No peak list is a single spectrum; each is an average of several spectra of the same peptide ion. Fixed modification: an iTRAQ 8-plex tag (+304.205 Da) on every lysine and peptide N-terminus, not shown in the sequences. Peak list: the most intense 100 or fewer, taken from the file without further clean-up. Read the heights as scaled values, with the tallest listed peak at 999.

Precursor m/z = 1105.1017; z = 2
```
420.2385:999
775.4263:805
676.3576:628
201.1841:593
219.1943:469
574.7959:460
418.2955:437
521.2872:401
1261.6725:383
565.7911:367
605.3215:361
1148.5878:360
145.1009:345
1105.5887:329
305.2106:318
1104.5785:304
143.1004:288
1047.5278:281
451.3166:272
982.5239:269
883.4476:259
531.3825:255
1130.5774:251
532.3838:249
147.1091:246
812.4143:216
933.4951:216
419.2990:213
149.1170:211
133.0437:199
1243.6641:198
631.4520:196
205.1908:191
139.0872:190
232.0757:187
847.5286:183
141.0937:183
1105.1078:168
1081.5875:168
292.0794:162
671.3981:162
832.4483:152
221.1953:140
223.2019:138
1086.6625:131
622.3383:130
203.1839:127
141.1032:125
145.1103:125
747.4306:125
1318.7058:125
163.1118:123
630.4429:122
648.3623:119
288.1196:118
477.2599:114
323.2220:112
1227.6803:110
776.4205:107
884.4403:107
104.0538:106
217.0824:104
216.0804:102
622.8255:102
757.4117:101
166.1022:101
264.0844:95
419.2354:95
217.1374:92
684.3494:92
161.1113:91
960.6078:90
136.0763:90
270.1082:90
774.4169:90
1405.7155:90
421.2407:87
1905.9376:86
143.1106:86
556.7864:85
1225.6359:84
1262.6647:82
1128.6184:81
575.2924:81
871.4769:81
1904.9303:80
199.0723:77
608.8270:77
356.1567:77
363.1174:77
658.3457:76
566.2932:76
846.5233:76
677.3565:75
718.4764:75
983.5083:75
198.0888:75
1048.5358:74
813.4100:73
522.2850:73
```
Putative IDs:
  TDYQAVVSGIAEGYK - 0.99
Modified residues: only the fixed ones; Calculated mass: 2208.1888 Da; Share of listed intensity explained: 16%; Cleavages seen: 10 of 14; Organism: Escherichia coli
Peak assignments:
m/z 451.3166: y1 +K
m/z 671.3981: y3 +GY
m/z 871.4769: y5 +AE
m/z 1128.6184: y8 +SGI
m/z 1227.6803: y9 +V
m/z 521.2872: b2 +TD
m/z 684.3494: b3 +Y
m/z 812.4143: b4 +Q
m/z 883.4476: b5 +A
m/z 982.5239: b6 +V
m/z 1081.5875: b7 +V
m/z 1225.6359: b9 +SG
m/z 1105.1078: prec 2+
m/z 136.0763: imm Y
m/z 305.2106: whole tag
m/z 522.2850: b2 M+1
m/z 813.4100: b4 M+1
m/z 884.4403: b5 M+1

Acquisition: In terms of species, the sample is from Escherichia coli. The data were collected using HCD fragmentation.